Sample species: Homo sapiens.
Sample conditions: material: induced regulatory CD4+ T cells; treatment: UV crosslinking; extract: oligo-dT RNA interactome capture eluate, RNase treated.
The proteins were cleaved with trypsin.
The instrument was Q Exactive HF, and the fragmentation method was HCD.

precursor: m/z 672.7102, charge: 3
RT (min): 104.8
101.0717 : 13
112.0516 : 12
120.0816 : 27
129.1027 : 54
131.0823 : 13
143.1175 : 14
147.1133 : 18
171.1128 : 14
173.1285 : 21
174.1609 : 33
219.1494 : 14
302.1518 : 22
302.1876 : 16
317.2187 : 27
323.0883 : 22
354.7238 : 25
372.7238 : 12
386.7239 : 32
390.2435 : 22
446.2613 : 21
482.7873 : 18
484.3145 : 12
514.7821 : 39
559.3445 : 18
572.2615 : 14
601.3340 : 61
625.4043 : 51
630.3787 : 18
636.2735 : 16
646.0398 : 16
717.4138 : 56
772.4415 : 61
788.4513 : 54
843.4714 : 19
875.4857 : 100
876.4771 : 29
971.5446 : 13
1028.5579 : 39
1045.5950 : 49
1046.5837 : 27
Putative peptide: LRELLM[Oxidation]AQGLSASALEGLK [99%]
Mods: oxidation on M6
Elemental formula: C87H154N24O28S
Matched intensity: 62%
Bond coverage: 13 of 18
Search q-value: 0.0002
Source protein: Kinesin-like protein KIF1C (KIF1C, O43896)
Residues: 373-391
Observed mass: 2015.109 Da
Explained peaks: Q immonium 101.0717 | y1-H2O 129.1027 | internal GL-CO 143.1175 | y1 147.1133 | internal GL 171.1128 | y3 317.2187 | b6²⁺ 386.7239 | y4 446.2613 | b9²⁺ 514.7821 | y5 559.3445 | b5 625.4043 | y6 630.3787 | y7 717.4138 | b6 772.4415 | y8 788.4513 | b7 843.4714 | y9 875.4857 | b8 971.5446 | b9 1028.5579 | y11 1045.5950